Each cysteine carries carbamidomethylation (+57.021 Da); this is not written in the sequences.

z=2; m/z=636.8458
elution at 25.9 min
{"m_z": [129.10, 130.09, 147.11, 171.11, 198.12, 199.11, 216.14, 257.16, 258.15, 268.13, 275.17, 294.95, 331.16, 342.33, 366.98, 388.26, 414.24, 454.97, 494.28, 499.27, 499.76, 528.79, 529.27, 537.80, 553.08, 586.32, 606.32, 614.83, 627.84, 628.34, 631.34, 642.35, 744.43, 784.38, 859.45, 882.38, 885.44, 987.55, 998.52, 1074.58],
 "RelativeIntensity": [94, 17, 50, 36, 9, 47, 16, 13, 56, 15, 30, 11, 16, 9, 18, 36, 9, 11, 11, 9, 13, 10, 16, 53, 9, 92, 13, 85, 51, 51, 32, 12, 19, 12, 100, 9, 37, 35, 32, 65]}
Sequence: TPSKDINQ[Deamidated]LQK
Confidence in the match: 0.80
Other possibilities: TPSKDIN[Deamidated]QLQK, probability 0.20
Same sequence; the site is what is uncertain.
Measured neutral mass: 1271.677 Da
Peak identities (top candidate): [(129.10, "y1-H2O"), (130.09, "y1-NH3"), (147.11, "y1"), (171.11, "a2"), (198.12, "internal-SK-H2O"), (199.11, "b2"), (216.14, "internal-SK"), (257.16, "y2-H2O"), (258.15, "a3"), (268.13, "b3-H2O"), (275.17, "y2"), (331.16, "internal-SKD"), (388.26, "y3"), (414.24, "b4"), (494.28, "y8(2+)"), (499.76, "b9(2+)"), (528.79, "y9-H2O(2+)"), (529.27, "b5"), (537.80, "y9(2+)"), (586.32, "y10(2+)"), (627.84, "parent-H2O(2+)"), (628.34, "parent-NH3(2+)"), (631.34, "y5"), (642.35, "b6"), (744.43, "y6"), (859.45, "y7"), (885.44, "b8"), (987.55, "y8"), (998.52, "b9"), (1074.58, "y9")]

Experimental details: The specimen is from Homo sapiens. Fragmentation = HCD.